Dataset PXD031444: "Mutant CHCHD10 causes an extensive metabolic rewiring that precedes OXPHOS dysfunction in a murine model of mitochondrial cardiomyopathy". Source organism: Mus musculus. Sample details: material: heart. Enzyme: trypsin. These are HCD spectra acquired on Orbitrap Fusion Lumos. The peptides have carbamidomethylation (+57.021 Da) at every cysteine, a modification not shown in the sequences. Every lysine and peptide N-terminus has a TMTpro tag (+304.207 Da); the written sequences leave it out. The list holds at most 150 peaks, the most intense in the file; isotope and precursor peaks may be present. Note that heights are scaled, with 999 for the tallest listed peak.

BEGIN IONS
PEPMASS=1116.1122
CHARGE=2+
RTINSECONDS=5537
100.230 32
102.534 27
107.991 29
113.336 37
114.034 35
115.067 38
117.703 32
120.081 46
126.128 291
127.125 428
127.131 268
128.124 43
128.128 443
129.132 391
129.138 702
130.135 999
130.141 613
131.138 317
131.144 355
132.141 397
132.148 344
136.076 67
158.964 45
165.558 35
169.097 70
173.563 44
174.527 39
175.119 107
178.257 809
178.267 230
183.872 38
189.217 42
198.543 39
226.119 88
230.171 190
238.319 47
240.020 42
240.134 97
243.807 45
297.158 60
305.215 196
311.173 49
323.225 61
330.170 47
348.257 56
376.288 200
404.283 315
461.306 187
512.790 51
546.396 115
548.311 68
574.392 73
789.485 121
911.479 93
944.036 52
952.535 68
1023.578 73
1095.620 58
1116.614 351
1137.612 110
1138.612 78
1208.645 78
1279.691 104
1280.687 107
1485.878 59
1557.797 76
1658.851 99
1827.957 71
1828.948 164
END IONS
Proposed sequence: VGLTNYAAAYCTGLLLAR - fairly confident, 90%
PTMs: only the fixed ones; Molecular formula: C94[13C]7H164N24[15N]2O28S; Calculated monoisotopic mass: 2230.2105 Da; Precursor mass error: -0.3 ppm; Share of listed intensity explained: 69%; Bond coverage: 8 of 17; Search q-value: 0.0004; Taxon: Mus musculus; Neutral mass: 2230.210 Da; Order taken from the database: T4-N5, A9-A17
What each peak is: y(1)+ at 175.119; y(10)+ at 1137.612; y(11)+ at 1208.645; y(12)+ at 1279.691; y(17)+ at 1827.957; b(1)+ at 404.283; b(2)+ at 461.306; b(3)+ at 574.392; b(5)+ at 789.485; b(6)+ at 952.535; b(7)+ at 1023.578; a(1)+ at 376.288; a(3)+ at 546.396; imm(Y) at 136.076; intact tag at 305.215; reporter ion at 126.128; reporter ion at 127.125; reporter ion at 127.131; reporter ion at 128.124; reporter ion at 128.128; reporter ion at 129.132; reporter ion at 129.138; reporter ion at 130.135; reporter ion at 130.141; reporter ion at 131.138; reporter ion at 131.144; reporter ion at 132.141; reporter ion at 132.148; y(10)+ iso1 at 1138.612; y(12)+ iso1 at 1280.687